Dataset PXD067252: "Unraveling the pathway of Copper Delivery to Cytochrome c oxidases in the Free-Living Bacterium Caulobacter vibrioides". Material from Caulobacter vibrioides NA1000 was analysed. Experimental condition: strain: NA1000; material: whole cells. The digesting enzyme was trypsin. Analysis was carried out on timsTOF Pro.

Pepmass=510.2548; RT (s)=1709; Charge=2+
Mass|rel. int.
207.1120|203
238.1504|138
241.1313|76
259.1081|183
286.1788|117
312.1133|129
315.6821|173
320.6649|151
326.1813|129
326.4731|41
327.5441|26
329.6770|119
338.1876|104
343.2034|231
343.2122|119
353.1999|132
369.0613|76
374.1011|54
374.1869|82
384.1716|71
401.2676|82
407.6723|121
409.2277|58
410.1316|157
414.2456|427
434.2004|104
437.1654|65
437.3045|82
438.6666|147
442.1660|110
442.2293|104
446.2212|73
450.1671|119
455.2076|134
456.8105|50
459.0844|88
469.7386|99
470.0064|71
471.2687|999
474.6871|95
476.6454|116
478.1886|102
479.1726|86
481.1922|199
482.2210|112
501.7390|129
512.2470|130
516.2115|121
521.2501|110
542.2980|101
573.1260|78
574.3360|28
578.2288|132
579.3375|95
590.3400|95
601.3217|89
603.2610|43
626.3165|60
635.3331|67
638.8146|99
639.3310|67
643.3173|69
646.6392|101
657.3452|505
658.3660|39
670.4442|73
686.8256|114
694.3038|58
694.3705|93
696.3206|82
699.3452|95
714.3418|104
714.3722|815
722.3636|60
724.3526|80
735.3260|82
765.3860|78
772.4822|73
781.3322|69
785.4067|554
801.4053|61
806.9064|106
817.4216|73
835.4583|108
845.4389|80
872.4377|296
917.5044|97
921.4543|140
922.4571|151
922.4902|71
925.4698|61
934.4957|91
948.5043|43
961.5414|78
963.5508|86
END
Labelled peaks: 207.11 is a2, 320.66 is y6-NH3²⁺, 326.18 is y3-NH3, 343.21 is y3, 414.25 is y4, 471.27 is y5, 501.74 is precursor-NH3²⁺, 657.35 is y6, 714.37 is y7, 785.41 is y8, 872.44 is y9
Peptide matches:
  FSAGWGAPAR (confidence 0.99)
Modifications: none; Precursor mass error: -3.3 ppm; From protein: Alpha2 macroglobulin domain-containing extracellular protein (CCNA_03686, A0A0H3CDR9); Residues: 789-798; Precursor neutral mass: 1018.495 Da